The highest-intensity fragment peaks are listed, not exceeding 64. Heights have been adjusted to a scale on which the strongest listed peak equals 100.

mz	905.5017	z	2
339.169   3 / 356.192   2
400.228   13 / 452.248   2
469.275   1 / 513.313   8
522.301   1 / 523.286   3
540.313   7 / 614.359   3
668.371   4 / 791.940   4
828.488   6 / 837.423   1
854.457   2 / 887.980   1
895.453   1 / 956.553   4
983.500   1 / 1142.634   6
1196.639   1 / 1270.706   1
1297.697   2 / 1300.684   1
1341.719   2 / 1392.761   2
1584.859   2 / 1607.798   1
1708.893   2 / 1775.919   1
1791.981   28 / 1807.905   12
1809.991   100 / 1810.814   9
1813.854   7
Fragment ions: b3-NH3 at 339.169, b3 at 356.192, y3 at 400.228, b4-NH3 at 452.248, b4 at 469.275, y4 at 513.313, b5-H2O at 522.301, b5-NH3 at 523.286, b5 at 540.313, y5 at 614.359, b6 at 668.371, y12 2+ at 791.940, y6 at 828.488, b7-NH3 at 837.423, b7 at 854.457, y7 at 956.553, y8 at 1142.634, b9 at 1196.639, y9 at 1270.706, b10 at 1297.697, y10 at 1341.719, b11-H2O at 1392.761, precursor at 1809.991
Putative peptide: QVQLAQWQK[hydroxyisobutyryl]TLPQR
Reliability: 90%
Molecular formula: C81H132N24O23
Precursor mass error: -0.5 ppm
Intensity explained: 73%
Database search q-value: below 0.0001
Protein match: Cytochrome c oxidase assembly factor 3 homolog, mitochondrial (Coa3, Q9D2R6)
Residues: 40-53
Measured neutral mass: 1808.989 Da
Order not fixed by the main ion series: Q1-V2, P12-R14

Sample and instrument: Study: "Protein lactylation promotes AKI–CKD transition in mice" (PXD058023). The sample analysed here came from Mus musculus. Experimental condition: material: kidney. The protease used was trypsin. Acquired on timsTOF Pro. Fragment peaks have been charge-reduced to 1+ wherever their charge could be determined.